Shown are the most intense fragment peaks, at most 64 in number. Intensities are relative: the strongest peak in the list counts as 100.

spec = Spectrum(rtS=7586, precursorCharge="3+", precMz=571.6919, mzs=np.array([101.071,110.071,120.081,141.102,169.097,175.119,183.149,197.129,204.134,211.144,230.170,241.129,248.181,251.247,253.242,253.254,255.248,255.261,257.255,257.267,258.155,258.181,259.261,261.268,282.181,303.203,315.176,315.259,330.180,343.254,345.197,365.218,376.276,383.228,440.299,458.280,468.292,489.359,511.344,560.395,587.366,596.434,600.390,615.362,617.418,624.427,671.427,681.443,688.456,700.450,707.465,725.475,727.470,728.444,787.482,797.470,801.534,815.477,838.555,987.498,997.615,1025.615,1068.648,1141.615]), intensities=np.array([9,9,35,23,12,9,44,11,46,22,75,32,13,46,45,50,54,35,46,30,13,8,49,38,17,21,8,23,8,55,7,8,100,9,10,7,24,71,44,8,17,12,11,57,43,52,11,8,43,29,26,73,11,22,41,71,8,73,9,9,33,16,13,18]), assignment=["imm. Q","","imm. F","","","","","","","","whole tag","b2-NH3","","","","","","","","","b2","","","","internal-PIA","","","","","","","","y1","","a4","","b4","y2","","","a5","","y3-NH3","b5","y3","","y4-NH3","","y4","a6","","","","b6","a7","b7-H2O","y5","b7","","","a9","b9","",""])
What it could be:
* TRPIFLSPIAQLK(tmt) | very high
Mods: a TMT 6/10/11-plex tag on K13; Chemical formula: C78[13C]4H138N19[15N]O19; Monoisotopic mass: 1712.0552 Da; Explained intensity: 46%; Protein's organism: Mytilus galloprovincialis; Precursor neutral mass: 1712.054 Da; Residues whose order the peaks leave open: T1-R2, P3-I4

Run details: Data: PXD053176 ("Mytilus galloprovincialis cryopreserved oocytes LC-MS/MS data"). In terms of species, the sample is from Mytilus galloprovincialis. Conditions of this sample: material: oocytes; multiplexed conditions: seawater control, DMSO 1.5 M, ethylene glycol 1.5 M, each cryoprotectant with flash freezing or monitored slow freezing; fraction: 7. Digestion was done with trypsin. Instrument for these spectra: LTQ Orbitrap Elite.